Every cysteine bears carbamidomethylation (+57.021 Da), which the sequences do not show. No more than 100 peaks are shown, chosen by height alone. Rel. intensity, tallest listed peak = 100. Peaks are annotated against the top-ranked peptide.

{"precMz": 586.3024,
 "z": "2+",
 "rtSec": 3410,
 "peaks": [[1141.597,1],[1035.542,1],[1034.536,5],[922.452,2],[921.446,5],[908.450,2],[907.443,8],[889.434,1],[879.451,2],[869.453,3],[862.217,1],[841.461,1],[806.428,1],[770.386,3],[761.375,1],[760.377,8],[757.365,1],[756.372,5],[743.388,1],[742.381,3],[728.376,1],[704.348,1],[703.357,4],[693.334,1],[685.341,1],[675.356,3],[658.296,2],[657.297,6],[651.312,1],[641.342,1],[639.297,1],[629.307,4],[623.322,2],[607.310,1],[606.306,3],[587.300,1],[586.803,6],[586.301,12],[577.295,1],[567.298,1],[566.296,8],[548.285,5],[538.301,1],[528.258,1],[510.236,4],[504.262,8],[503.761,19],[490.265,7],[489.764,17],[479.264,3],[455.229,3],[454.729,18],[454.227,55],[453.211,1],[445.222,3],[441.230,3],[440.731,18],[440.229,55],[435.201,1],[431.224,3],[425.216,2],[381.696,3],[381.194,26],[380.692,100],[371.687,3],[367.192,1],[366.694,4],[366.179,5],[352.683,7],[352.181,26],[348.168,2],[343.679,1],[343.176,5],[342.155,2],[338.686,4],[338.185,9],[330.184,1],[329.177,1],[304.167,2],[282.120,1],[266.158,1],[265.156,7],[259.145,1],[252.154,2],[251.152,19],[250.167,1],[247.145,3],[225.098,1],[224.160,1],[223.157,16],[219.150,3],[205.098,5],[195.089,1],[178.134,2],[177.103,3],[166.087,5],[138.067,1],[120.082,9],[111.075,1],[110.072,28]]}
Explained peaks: b7++ (380.692), b8++ (454.227), immonium H (110.072), b6++ (352.181), b7++ M+1 (381.194), b2 (251.152), b9++ (503.761), b8++ M+1 (454.729), a2 (223.157), precursor++ (586.301), immonium F (120.082), a3 (338.185), b5 (566.296), b7 (760.377), b8 (907.443), b9++ M+1 (504.262), b6++ M+1 (352.683), y2 (265.156), precursor++ M+1 (586.803), b5-H2O (548.285), y8 (921.446), internal-GF (205.098), y9 (1034.536), b3 (366.179), b6-H2O++ (343.176), y1 (166.087), b6 (703.357), internal-HGFV (441.230), b8-H2O++ (445.222), y5 (606.306), b8++ M+2 (455.229), b7-H2O++ (371.687), internal-GF-CO (177.103), b4 (479.264), b7++ M+2 (381.696), y2-H2O (247.145), a6 (675.356), b2 M+1 (252.154), internal-GFV (304.167), a8 (879.451), y8 M+1 (922.452), b8 M+1 (908.450), b3-H2O (348.168), internal-HGF (342.155), b5 M+1 (567.298), internal-DLSH (453.211), y9 M+1 (1035.542), b6-H2O (685.341), b7 M+1 (761.375), a5 (538.301), a2 M+1 (224.160), b6-H2O++ M+1 (343.679), y5 M+1 (607.310), y7 (806.428), immonium H M+1 (111.075), internal-SH (225.098), precursor++ M+2 (587.300), internal-HG (195.089), internal-SHG (282.120), y2 M+1 (266.158), y6 (693.334), b8-H2O (889.434), precursor-H2O++ (577.295)
Sequence: HLDLSHGFVF (very high, 99%)
Elemental formula: C56H78N14O14
Bond coverage: 9 of 9
From protein: Toll-like receptor 5 (TLR5, O60602)
Protein positions: 292-301
Taxon: Homo sapiens
Order taken from the database: none

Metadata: Source species: Homo sapiens. The technique used to fragment the peptides was HCD.